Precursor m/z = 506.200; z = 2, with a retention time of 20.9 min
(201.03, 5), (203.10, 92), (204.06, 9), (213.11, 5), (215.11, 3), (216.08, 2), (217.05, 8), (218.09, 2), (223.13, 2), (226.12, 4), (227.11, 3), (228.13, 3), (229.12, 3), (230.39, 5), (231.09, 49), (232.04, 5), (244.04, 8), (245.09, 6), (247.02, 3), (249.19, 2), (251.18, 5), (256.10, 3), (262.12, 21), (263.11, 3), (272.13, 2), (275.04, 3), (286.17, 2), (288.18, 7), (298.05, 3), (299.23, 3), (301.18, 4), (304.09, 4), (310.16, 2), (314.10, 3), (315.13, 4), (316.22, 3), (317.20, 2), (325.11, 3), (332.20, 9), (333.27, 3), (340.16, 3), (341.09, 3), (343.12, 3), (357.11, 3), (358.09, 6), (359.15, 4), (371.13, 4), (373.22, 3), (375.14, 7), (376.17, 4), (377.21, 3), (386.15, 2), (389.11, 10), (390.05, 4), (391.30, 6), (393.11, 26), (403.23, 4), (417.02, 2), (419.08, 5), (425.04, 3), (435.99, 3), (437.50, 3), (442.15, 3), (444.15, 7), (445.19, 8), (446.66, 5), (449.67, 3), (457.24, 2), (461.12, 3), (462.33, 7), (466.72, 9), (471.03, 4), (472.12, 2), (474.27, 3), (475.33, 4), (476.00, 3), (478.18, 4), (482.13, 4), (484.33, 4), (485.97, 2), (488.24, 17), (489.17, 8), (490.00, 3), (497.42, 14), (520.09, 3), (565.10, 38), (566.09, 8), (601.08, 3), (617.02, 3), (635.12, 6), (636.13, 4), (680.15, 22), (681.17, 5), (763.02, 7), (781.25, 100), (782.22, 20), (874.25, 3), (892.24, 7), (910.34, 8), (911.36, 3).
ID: TETDGDMDK
P(correct): 99%
Calculated monoisotopic mass: 1010.3863 Da
Intensity explained: 57%
Cleavages seen: 6 of 8
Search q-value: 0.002
Peptide ends: one end was not made by the enzyme
Residues whose order the peaks leave open: G5-D6, D8-K9
Marked peaks: 781.25 = y7 | 203.10 = a2 | 231.09 = b2 | 565.10 = y5 | 393.11 = y3 | 680.15 = y6 | 262.12 = y2 | 782.22 = y7 13C | 497.42 = parent-H2O++ | 332.20 = b3 | 566.09 = y5 13C | 244.04 = y2-H2O | 910.34 = y8 | 375.14 = y3-H2O | 213.11 = b2-H2O | 681.17 = y6 13C | 304.09 = a3 | 314.10 = b3-H2O | 911.36 = y8 13C

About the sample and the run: The sample material stems from Bacillus subtilis subsp. subtilis NCIB 3610 = ATCC 6051 = DSM 10. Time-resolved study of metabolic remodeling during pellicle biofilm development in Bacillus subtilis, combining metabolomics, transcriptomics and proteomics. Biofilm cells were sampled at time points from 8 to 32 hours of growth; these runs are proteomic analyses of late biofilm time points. Sample conditions: strain: NCIB 3610; material: pellicle biofilm cells; time: 28 h. The peptides come from proteins digested with trypsin. Fragmentation by HCD. Fragment tolerance: 0.5 m/z.